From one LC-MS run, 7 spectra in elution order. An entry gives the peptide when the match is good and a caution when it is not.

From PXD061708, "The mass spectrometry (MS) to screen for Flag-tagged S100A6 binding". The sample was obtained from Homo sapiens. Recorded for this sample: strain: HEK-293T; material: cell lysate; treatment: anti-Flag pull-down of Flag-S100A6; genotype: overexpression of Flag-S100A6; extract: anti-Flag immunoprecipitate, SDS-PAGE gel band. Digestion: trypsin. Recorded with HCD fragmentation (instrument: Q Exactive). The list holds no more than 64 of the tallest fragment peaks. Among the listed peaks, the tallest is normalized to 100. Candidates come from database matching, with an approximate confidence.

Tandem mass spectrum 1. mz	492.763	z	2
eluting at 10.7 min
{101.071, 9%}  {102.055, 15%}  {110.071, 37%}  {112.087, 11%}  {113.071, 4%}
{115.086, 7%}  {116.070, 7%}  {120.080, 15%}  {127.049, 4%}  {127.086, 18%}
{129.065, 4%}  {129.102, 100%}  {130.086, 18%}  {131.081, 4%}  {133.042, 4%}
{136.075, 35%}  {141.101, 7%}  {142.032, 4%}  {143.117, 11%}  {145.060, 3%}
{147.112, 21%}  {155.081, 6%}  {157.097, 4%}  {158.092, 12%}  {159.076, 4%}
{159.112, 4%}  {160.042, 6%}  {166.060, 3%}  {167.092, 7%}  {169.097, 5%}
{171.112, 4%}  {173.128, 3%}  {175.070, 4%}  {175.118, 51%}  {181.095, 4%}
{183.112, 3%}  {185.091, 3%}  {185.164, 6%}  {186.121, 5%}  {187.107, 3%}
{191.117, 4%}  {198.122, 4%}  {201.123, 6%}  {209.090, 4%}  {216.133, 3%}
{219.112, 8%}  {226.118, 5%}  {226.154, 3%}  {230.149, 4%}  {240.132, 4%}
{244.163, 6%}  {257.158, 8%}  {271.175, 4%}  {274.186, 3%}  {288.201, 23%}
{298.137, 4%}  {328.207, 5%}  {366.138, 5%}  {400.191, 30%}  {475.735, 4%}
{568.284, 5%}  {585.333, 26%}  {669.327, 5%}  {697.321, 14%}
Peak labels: y1 +R = 175.118 | y2 +L = 288.201 | y5 +PAE = 585.333 | b3 +[+57.0215]-RAD = 400.191 | b5 +PA = 568.284 | b6 +E = 697.321 | y1-NH3 = 158.092 | y2-NH3 = 271.175 | a6 = 669.327 | int PAE = 298.137 | Imm-E = 102.055 | Imm-R-NH3 = 112.087
Interpretation: [+57.0215]-RADPAELR 20% or RAD[+57.0215]PAELR 15%
Observed mass: 983.511 Da

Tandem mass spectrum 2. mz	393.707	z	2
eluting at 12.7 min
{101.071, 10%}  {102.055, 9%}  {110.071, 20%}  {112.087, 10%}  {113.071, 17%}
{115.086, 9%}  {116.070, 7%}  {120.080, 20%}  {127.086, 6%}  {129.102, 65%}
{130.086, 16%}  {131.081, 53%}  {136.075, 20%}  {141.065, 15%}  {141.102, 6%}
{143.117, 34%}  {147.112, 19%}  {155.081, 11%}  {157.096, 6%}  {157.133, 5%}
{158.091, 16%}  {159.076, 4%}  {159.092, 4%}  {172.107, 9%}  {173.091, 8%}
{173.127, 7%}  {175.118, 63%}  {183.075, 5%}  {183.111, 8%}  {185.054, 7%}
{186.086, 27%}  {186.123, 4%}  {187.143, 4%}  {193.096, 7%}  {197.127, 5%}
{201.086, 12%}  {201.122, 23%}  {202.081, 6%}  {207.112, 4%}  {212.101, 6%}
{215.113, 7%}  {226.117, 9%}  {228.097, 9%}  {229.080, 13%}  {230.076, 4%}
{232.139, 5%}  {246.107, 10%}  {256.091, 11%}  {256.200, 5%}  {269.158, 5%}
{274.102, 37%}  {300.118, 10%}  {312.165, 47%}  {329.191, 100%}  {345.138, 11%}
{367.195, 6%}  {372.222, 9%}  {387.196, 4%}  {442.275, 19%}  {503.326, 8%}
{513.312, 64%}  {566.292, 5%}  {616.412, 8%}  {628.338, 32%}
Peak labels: y1 +R = 175.118 | y2 +G = 232.139 | y3 +P = 329.191 | y4 +I = 442.275 | y5 +A = 513.312 | y6 +D = 628.338 | b1 +[+57.0215]-T = 159.076 | b2 +D = 274.102 | b3 +A = 345.138 | y1-NH3 = 158.091 | y2-NH3 = 215.113 | y3-NH3 = 312.165 | b2-H2O = 256.091 | a1 = 131.081 | a2 = 246.107 | int PG-CO = 127.086 | int PG = 155.081 | Imm-R-NH3 = 112.087
Interpretation: [+57.0215]-TDAIPGR 90%
Calculated monoisotopic mass: 785.4032 Da; Observed mass: 785.399 Da

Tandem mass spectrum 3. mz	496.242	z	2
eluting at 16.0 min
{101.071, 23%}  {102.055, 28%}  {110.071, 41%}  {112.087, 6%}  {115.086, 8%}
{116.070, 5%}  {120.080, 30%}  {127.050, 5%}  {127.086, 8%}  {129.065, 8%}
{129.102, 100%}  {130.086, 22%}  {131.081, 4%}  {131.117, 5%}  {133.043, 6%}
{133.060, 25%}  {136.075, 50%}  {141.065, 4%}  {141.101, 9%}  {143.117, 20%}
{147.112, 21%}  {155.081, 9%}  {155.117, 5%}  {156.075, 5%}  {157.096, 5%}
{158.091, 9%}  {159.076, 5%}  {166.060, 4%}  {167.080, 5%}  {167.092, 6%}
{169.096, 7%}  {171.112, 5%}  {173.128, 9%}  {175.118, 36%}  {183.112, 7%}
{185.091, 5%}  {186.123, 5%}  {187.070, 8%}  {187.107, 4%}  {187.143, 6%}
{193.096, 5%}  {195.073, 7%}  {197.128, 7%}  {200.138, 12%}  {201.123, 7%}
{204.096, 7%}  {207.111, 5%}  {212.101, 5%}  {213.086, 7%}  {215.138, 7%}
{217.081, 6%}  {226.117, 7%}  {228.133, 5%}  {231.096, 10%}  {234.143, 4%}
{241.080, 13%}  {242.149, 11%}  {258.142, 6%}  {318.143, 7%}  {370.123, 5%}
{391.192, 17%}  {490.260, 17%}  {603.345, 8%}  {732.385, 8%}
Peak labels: y1 +R = 175.118 | y3 +SE = 391.192 | y4 +V = 490.260 | y5 +L = 603.345 | y6 +E = 732.385 | y1-NH3 = 158.091 | b2-H2O = 241.080 | b3-H2O = 370.123 | a1 = 102.055 | a2 = 231.096 | Imm-R-NH3 = 112.087
Interpretation: EEELVSER via the M+1 peak 99%
Calculated monoisotopic mass: 989.4666 Da; Observed mass: 990.469 Da (M+1 peak)

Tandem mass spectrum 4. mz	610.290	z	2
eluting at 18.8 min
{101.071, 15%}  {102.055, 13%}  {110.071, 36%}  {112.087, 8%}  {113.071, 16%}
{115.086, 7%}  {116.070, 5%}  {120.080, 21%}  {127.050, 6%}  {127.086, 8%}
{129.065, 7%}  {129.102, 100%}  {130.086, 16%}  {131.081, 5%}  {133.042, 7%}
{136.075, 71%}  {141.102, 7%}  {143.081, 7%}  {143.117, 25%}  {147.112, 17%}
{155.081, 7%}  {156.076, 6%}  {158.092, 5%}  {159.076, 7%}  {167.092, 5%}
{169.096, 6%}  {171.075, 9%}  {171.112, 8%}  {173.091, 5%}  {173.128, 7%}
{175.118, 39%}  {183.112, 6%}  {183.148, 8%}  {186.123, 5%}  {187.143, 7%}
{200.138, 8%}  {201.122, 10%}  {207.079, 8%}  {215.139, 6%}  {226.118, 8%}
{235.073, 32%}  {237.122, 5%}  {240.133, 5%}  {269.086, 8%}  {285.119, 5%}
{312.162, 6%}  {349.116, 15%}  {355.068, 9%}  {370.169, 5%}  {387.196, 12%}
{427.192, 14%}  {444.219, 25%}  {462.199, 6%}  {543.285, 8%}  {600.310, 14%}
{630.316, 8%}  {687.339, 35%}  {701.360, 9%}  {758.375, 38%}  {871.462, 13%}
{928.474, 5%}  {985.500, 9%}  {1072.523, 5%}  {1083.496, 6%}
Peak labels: y1 +R = 175.118 | y3 +PD[+57.0215] = 444.219 | y4 +V = 543.285 | y5 +G = 600.310 | y6 +S = 687.339 | y7 +A = 758.375 | y8 +L = 871.462 | y9 +N = 985.500 | y10 +S = 1072.523 | b2 +M[+15.9949]S = 235.073 | b3 +N = 349.116 | b4 +L = 462.199 | y1-NH3 = 158.092 | y3-NH3 = 427.192 | b2-CH4SO = 171.075 | b3-CH4SO = 285.119 | a2 = 207.079 | Imm-R-NH3 = 112.087
Interpretation: M[+15.9949]SNLASGVPD[+57.0215]R 75%
Observed mass: 1218.565 Da

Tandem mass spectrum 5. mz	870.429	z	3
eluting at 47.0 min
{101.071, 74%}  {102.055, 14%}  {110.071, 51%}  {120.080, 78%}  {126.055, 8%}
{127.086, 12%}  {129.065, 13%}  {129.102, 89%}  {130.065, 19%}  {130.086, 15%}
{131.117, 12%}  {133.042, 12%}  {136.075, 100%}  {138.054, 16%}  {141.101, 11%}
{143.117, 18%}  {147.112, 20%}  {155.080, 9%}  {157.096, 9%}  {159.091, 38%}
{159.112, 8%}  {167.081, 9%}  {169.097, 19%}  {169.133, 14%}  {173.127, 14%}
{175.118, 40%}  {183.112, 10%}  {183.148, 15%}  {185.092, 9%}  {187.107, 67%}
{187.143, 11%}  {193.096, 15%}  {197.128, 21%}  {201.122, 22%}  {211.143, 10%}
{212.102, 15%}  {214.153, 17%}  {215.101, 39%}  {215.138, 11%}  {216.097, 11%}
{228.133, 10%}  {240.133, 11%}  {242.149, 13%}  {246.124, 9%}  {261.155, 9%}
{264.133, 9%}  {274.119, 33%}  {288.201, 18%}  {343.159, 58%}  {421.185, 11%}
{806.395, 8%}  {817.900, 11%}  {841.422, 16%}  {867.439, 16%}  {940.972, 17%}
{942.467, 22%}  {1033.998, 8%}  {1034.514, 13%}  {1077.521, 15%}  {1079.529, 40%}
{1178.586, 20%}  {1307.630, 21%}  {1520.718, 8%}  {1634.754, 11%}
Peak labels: y1 +R = 175.118 | y7 = 841.422 | y8 +T = 942.467 | y9 +H = 1079.529 | y10 +V = 1178.586 | y11 +E = 1307.630 | y14^2+ +NNV = 817.900 | y15^2+ +V = 867.439 | y16^2+ +F = 940.972 | y17^2+ +W = 1033.998 | y18^2+ +S = 1077.521 | b2 +DV = 215.101 | b3 +Q = 343.159 | a2 = 187.107 | int SWF = 421.185 | Imm-Q = 101.071 | Imm-E = 102.055 | Imm-H = 110.071 | Imm-F = 120.080 | Imm-W = 159.091
Interpretation: DVQISWFVNNVEVHTAQTQTHR 99%
Calculated monoisotopic mass: 2608.2782 Da; Observed mass: 2608.265 Da

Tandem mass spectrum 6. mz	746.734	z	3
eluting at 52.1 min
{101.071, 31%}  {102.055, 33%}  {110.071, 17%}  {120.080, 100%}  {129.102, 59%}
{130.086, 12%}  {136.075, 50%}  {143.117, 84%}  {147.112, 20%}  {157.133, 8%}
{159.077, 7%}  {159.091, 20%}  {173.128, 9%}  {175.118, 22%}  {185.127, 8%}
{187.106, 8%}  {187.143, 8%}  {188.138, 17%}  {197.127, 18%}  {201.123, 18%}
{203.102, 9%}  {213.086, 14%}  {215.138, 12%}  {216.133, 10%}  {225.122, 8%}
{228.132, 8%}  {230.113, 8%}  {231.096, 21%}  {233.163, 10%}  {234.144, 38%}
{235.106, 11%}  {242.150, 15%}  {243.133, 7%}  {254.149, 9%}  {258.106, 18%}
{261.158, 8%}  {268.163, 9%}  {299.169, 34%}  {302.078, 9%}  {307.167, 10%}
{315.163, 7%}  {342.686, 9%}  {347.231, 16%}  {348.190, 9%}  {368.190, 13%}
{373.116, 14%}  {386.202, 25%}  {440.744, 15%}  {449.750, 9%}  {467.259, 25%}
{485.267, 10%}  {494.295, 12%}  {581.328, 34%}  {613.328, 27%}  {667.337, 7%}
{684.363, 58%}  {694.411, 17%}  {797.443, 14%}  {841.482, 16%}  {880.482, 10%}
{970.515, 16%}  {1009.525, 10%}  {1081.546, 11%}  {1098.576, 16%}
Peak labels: y1 +K = 147.112 | y2 +S = 234.144 | y3 +I = 347.231 | y4 +F = 494.295 | y5 +S = 581.328 | y6 +I = 694.411 | y7 +F = 841.482 | y8 +E = 970.515 | y9 +Q = 1098.576 | b2 +[+57.0215]-LQ = 299.169 | b3 +S = 386.202 | b4 +V = 485.267 | b5 +Q = 613.328 | b6 +A = 684.363 | b7 +L = 797.443 | y1-H2O = 129.102 | y1-NH3 = 130.086 | y2-H2O = 216.133 | y9-NH3 = 1081.546 | b3-H2O = 368.190 | b4-H2O = 467.259 | b6-NH3 = 667.337 | b8-H2O = 880.482 | b9-H2O = 1009.525 | a1 = 143.117 | int AL-CO = 157.133 | int IS-CO = 173.128 | int AL = 185.127 | int SV = 187.106 | int LT-CO = 187.143 | int LT-H2O = 197.127 | int IS = 201.123 | int TE-CO = 203.102 | int TE-H2O = 213.086 | int LT = 215.138 | int EI-H2O = 225.122 | int VQ = 228.132 | int QE-CO = 230.113 | int TE = 231.096 | int FI-CO = 233.163 | int SF = 235.106 | int IQ = 242.150 | int EI = 243.133 | int QE = 258.106 | int FI = 261.158 | int QSV = 315.163 | int FIS = 348.190 | Imm-Q = 101.071 | Imm-E = 102.055 | Imm-F = 120.080
Interpretation: [+57.0215]-LQSVQALTEIQEFISFISK 65%
Observed mass: 2237.180 Da

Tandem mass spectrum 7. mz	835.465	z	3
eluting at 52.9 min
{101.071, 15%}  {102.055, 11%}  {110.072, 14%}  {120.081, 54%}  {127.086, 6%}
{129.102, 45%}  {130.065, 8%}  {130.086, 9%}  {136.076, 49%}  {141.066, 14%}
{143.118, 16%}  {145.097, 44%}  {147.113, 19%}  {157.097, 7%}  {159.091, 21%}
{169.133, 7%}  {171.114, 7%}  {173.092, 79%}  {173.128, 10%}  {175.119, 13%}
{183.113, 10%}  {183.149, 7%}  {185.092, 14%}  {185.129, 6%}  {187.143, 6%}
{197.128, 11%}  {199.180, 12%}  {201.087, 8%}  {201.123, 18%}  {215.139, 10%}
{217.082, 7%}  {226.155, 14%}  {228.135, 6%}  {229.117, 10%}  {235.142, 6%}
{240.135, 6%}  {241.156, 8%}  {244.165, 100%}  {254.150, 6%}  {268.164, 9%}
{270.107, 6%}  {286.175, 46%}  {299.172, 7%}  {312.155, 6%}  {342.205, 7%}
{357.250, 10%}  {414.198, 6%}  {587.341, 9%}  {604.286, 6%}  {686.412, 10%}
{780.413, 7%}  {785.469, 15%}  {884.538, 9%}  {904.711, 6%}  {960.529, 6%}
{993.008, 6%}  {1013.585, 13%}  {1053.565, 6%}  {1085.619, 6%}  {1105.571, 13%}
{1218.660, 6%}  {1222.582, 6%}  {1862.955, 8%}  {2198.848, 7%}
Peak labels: y1 +K = 147.113 | y2 +P = 244.165 | y3 +I = 357.250 | y5 +TE = 587.341 | y6 +V = 686.412 | y7 +V = 785.469 | y8 +V = 884.538 | y9 +E = 1013.585 | y21^2+ = 1053.565 | b2 +TA = 173.092 | b3 +L = 286.175 | b12 = 1105.571 | b13 +L = 1218.660 | y1-H2O = 129.102 | y1-NH3 = 130.086 | y2-H2O = 226.155 | b3-H2O = 268.164 | a2 = 145.097 | int VA-CO = 143.118 | int GV = 157.097 | int VA = 171.114 | int SL-CO = 173.128 | int SL-H2O = 183.113 | int AL = 185.129 | int LT-CO = 187.143 | int LT-H2O = 197.128 | int AE = 201.087 | int SL = 201.123 | int LT = 215.139 | int AGV = 228.135 | int EV = 229.117 | int AAGV = 299.172 | Imm-E = 102.055
Interpretation: TALLDAAGVASLLTTAEVVVTEIPK, carrying a sodium ion in place of a proton (+21.982 Da) at an undetermined site 90%
Observed mass: 2503.373 Da